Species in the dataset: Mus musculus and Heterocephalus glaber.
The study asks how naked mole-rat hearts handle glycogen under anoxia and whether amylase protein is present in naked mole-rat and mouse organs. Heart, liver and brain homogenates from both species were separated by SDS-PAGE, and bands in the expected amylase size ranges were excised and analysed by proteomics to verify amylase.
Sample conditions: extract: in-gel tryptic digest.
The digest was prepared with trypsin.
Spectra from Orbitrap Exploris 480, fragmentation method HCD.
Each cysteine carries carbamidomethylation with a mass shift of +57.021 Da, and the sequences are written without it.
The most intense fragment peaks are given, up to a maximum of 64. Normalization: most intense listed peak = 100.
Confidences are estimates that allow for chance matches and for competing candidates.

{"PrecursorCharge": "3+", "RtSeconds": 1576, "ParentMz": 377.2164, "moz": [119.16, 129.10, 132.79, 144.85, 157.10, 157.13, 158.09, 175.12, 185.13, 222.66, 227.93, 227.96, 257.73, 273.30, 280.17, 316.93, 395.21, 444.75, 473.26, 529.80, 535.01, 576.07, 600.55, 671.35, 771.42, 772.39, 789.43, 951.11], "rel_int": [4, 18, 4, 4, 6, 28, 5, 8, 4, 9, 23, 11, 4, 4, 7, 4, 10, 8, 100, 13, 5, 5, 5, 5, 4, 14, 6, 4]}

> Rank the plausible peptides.
ALGVTEDRLR
ID confidence: near certain, 99%

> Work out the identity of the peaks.
y1: 175.12
y3^2: 222.66
y4^2: 280.17
y6: 789.43
y6^2: 395.21
y7^2: 444.75
y8^2: 473.26
y9^2: 529.80
b2: 185.13
y1-NH3: 158.09
y5-NH3: 671.35
y6-H2O: 771.42
y6-NH3: 772.39
a2: 157.13
int(GV-CO): 129.10
int(GV): 157.10

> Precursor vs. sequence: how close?
The calculated m/z equals 377.2157; accordingly, the error equals +2.0 ppm.